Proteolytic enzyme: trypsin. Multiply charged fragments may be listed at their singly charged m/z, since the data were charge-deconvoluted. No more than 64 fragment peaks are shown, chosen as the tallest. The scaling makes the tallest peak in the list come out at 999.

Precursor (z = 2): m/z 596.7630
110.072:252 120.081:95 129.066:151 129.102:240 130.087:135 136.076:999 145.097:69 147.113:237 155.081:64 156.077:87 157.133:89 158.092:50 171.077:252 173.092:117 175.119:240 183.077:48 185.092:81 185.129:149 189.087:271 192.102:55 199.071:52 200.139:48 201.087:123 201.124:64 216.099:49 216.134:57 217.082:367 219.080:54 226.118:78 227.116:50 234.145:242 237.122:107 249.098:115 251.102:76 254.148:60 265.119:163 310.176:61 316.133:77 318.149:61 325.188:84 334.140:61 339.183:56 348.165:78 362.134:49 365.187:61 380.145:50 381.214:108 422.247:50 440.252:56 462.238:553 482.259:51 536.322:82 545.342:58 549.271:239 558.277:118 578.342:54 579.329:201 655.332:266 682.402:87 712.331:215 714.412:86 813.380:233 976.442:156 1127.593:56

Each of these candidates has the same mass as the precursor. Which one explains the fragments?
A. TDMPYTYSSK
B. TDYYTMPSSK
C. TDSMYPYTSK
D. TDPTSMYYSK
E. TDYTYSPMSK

E

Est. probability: 99%
Labelled peaks: 129.102 y1-H2O, 130.087 y1-NH3, 136.076 Imm-Y, 147.113 y1, 185.092 SP internal, 189.087 a2, 199.071 b2-H2O, 216.134 y2-H2O, 217.082 b2, 219.080 MS internal, 234.145 y2, 237.122 YT-CO internal, 251.102 YS internal, 265.119 YT internal, 316.133 SPM internal, 362.134 b3-H2O, 365.187 y3, 380.145 b3, 462.238 y4, 549.271 y5, 712.331 y6, 813.380 y7, 976.442 y8